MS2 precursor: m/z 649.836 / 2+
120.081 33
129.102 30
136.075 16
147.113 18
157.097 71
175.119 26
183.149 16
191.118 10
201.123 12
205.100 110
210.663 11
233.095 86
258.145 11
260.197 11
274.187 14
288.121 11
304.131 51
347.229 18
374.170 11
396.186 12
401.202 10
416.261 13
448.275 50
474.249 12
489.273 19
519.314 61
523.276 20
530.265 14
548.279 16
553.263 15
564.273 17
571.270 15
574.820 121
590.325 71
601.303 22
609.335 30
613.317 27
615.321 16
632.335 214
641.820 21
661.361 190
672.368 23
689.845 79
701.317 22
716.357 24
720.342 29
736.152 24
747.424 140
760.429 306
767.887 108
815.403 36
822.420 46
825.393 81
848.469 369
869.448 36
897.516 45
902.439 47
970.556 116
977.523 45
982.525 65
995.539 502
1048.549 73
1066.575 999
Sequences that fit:
  TMAFTDLATSLK - secure, 99%
PTMs: none
Formula: C57H95N13O19S
Intensity explained: 53%
Cleavages seen: 9 of 11
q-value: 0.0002
Protein match: Aminotransferase class I/classII large domain-containing protein (PPAR00522_LOCUS736, A0A7S0UML8)
Residues: 62-73
Precursor neutral mass: 1297.657 Da
Annotation: 120.08 [imm F], 129.10 [y1-H2O], 147.11 [y1], 201.12 [internal SL], 205.10 [a2], 233.10 [b2], 260.20 [y2], 304.13 [b3], 347.23 [y3], 401.20 [internal TDLA], 448.28 [y4], 519.31 [y5], 747.42 [y7], 848.47 [y8], 977.52 [y9-H2O], 995.54 [y9], 1066.58 [y10]

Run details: Sample origin: Polytomella sp. SAG 198.80. Conditions of this sample: strain: SAG 198.80; material: cells; medium: HBP medium with butyrate (1 gC/L); time: exponential growth phase. Proteins were proteolysed with trypsin. Instrument of acquisition: Q Exactive HF.